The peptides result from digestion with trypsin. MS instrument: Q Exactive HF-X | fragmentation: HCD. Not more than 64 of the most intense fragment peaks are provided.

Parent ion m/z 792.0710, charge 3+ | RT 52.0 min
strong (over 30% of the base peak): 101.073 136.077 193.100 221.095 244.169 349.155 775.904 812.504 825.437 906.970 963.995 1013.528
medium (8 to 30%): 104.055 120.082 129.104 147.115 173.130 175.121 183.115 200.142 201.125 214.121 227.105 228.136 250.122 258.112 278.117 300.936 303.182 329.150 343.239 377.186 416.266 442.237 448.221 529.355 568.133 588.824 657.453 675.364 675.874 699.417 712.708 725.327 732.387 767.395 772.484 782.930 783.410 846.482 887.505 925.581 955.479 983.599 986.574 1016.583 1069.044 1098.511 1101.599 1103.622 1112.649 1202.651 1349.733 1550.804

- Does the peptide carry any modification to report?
  None to report.

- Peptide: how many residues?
  Residue count: 20.

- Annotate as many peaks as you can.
  101.07 imm Q | 120.08 imm F | 136.08 imm Y | 175.12 y_1 | 193.10 a_2 | 200.14 int. QV-28 | 214.12 int. VN | 221.10 b_2 | 228.14 int. QV | 250.12 int. NY-28 | 278.12 int. NY | 303.18 y_2 | 349.16 b_3 | 377.19 int. VNY | 416.27 y_3 | 448.22 b_4 | 529.36 y_4 | 657.45 y_5 | 675.36 y_11^2 | 725.33 b_6 | 732.39 y_12^2 | 767.40 y_13-17^2 | 772.48 y_6 | 775.90 y_13^2 | 825.44 y_14^2 | 887.51 y_7 | 906.97 y_15^2 | 955.48 y_16-17^2 | 964.00 y_16^2 | 986.57 y_8 | 1013.53 y_17^2 | 1069.04 y_18-17^2 | 1101.60 y_9 | 1202.65 y_10 | 1349.73 y_11 | 1550.80 y_13

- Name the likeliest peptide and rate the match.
  GYQVNYVSNFTDVDDKIIQR
Match probability: 99%

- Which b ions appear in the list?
  b2, b3, b4 and b6.

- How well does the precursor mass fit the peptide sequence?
  theoretical_mz=792.0606; error=+13.1 ppm.